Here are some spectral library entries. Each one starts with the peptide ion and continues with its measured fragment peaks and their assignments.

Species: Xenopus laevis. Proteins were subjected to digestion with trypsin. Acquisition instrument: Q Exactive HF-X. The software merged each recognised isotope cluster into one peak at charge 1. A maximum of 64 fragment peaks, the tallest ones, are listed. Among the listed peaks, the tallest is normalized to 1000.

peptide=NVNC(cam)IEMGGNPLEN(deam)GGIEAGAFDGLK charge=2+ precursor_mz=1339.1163
126.055=234
129.102=166 <y1-H2O>
138.055=628
167.034=106
168.065=325
174.160=371
177.177=87
178.499=76
186.076=227
186.124=82 <a2>
202.379=81
204.086=742
213.404=1000
214.118=156 <b2>
218.597=75
274.092=719
275.080=95
292.103=120
301.646=305
317.218=190 <y3>
325.127=114
327.143=601
345.186=80
366.138=155
380.192=116
385.146=263
388.164=95 <internal-NC(cam)I>
395.170=125
397.183=116
411.165=243
429.626=102
432.245=123 <y4>
444.572=76
469.164=76
479.190=459
481.207=539
488.191=206 <b4>
497.202=208
510.265=98
517.205=123 <internal-NC(cam)IE>
519.216=78
539.211=123
550.246=158
552.264=73
555.204=383
557.220=288
579.311=225 <y5>
650.351=98 <y6>
683.158=79
707.373=317 <y7>
713.292=175 <b6-NH3>
730.319=165 <b6>
778.407=265 <y8>
907.450=249 <y9>
947.122=93
1134.573=717 <y12>
1210.048=108
1249.608=740 <y13>
1430.387=77
1588.783=795 <y16>
1609.964=86
1703.820=84
1816.875=134 <y19>
2698.217=86
Est. probability: 99%

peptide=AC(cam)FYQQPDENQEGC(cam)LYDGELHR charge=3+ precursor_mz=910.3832
107.027=49
120.081=395 <imm. F>
122.743=45
129.102=145
133.043=46 <imm. C(cam)>
136.076=197 <imm. Y>
174.160=143
175.119=284 <y1>
202.645=59
204.080=130 <a2>
213.086=72 <internal-PD>
214.545=312
232.075=731 <b2>
280.111=53
283.145=94
288.134=375
301.627=61
301.648=102
312.178=136 <y2>
379.143=356 <b3>
392.470=56
425.261=113 <y3>
514.208=113
584.230=157 <internal-PDENQ>
611.327=510 <y5>
670.265=63 <b5>
692.336=53
713.274=62 <internal-PDENQE>
715.932=49
726.351=257 <y6>
798.325=147 <b6>
830.419=77
833.124=58
889.414=454 <y7>
967.795=53
1002.500=181 <y8>
1021.441=220 <y17-H2O++>
1162.521=65 <y9>
1219.551=582 <y10>
1348.589=364 <y11>
1459.629=70 <y12-NH3>
1787.286=65
1913.796=305 <y16-H2O>
1931.813=1000 <y16>
2042.859=384 <y17-NH3>
2170.920=213 <y18-NH3>
Est. probability: 99%